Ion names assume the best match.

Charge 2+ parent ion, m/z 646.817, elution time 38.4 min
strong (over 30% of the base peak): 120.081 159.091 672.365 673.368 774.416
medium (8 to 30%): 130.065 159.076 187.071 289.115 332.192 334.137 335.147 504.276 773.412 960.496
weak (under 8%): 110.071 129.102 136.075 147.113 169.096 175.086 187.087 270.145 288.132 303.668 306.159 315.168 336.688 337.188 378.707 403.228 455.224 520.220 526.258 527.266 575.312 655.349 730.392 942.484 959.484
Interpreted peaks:
immonium F 120.081
y7 672.365
immonium W 159.091
y8 773.412
b3 334.137
b2 187.071
a2 159.076
y3 332.192
y5 504.276
y1-18 129.102
y9 959.484
y4 403.228
y1 147.113
b4 520.220
PATAN internal 455.224
WT internal 288.132
TPA internal 270.145
y6 575.312
y3-17 315.168
PATANA internal 526.258
PA internal 169.096
y7^2 336.688
Best match: DAFWTPATANAK [99%]
Modifications: none
Explained intensity: 63%
Residues whose order the peaks leave open: D1-A2, N10-A11

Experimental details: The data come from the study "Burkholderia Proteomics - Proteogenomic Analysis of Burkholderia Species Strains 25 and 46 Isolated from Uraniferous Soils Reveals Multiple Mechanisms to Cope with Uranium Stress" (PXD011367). Organism: Burkholderia sp. H5.7(2011). Conditions of this sample: strain: SRS-46; genome: SAMN08567954; material: cells; treatment: untreated (no uranium); dose: 0 µM uranium; time: 1 day; medium: 4 M medium with 0.04% yeast extract. Proteins were subjected to digestion with trypsin. Acquisition instrument: Q Exactive.